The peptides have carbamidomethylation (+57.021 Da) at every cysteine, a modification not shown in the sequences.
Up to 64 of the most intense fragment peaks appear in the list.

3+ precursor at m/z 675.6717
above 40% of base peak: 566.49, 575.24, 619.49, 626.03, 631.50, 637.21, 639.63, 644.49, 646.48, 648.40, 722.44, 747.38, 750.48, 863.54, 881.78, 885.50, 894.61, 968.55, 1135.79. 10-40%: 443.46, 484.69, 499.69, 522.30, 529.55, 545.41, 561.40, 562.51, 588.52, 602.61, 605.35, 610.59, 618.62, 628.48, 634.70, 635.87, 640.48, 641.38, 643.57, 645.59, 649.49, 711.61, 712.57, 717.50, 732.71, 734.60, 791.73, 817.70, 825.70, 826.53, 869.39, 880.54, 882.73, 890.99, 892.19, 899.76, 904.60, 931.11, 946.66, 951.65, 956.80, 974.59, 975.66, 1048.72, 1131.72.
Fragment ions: y5 at 561.40, y6 +S at 648.40, y7 +V at 747.38, y8 +F at 894.61, y9++ +Y at 529.55, b8 at 869.39, b9 +V at 968.55, b9++ at 484.69, b10 +Y at 1131.72, b10++ at 566.49, b16++ at 904.60, y6 isotope at 649.49
Peptide call: NQNNELVGVYFVSNQTAK [0.90]
Monoisotopic mass: 2023.9963 Da | Error: -1.5 ppm | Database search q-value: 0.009 | Organism: Mesomycoplasma hyopneumoniae

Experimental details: Organisms in this study: Mesomycoplasma hyopneumoniae 232 and Mycoplasma feriruminatoris. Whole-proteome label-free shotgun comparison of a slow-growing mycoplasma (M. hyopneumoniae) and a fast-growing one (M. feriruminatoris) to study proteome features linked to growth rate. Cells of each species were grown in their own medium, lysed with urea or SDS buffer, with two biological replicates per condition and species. Experimental condition: strain: 232; material: cells; medium: Hayflick medium without glucose with 0.5% sodium pyruvate; time: 48 h growth. Digest: trypsin. MS instrument: LTQ Orbitrap Velos | fragmentation: CID. Low-resolution MS/MS; allow 0.5 m/z on fragment masses.